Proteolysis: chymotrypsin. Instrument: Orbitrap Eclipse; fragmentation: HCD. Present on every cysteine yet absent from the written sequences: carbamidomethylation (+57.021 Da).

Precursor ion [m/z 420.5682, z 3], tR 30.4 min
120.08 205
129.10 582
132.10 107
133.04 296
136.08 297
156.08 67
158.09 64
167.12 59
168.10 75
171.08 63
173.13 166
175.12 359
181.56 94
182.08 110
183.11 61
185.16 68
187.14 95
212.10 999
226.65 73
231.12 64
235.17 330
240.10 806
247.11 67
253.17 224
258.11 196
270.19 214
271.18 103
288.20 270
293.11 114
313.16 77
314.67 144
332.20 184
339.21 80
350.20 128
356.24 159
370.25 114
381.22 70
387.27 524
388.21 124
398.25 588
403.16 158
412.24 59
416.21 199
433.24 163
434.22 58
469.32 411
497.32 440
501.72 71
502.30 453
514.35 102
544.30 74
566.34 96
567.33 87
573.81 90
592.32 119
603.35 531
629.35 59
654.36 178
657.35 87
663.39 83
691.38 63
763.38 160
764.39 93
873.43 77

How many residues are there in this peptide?
It has 10 residues.

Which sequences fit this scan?
- IRQVCTDVIR - 99%

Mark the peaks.
y1: 175.12
y2: 288.20
y3: 387.27
y4: 502.30
y5: 603.35
y6: 763.38
y9++: 573.81
b2: 270.19
b3: 398.25
b4: 497.32
b5: 657.35
b7: 873.43
y1-NH3: 158.09
y2-NH3: 271.18
b2-NH3: 253.17
b3-NH3: 381.22
a3: 370.25
a4: 469.32
imm(C(cam)): 133.04

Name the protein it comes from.
Collagen alpha-1(XXI) chain (COL21A1, Q96P44), residues 793 to 802.